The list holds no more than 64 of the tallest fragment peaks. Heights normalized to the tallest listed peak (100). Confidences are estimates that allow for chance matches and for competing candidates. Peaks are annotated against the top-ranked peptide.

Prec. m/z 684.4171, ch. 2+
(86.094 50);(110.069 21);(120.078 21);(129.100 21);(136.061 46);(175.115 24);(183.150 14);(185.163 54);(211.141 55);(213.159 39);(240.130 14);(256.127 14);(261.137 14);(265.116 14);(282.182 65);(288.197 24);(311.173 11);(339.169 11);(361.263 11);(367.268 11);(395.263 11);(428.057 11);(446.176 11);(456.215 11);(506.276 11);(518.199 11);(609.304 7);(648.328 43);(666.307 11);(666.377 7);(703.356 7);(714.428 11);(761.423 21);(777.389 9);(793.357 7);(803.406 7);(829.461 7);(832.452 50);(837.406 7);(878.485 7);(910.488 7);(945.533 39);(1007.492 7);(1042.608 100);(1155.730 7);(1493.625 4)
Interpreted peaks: Imm-L/I = 86.09; y1 = 175.12; internal LP-28 = 183.15; a2 = 185.16; internal LP = 211.14; b2 = 213.16; internal PLA = 282.18; y2 = 288.20; internal LPLA = 395.26; y6 = 648.33; y7 = 761.42; y8 = 832.45; y9 = 945.53; y10 = 1042.61
Best hit: LVLPLAIGSSELR (prob. 99%)
Modified residues: none
Elemental formula: C62H110N16O18
Monoisotopic mass: 1366.8184 Da
Intensity explained: 61%
Backbone bonds with an ion: 8 of 12
Observed mass: 1366.820 Da
Order not fixed by the main ion series: L1-V2, G8-E11

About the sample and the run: Proteins were proteolysed with trypsin.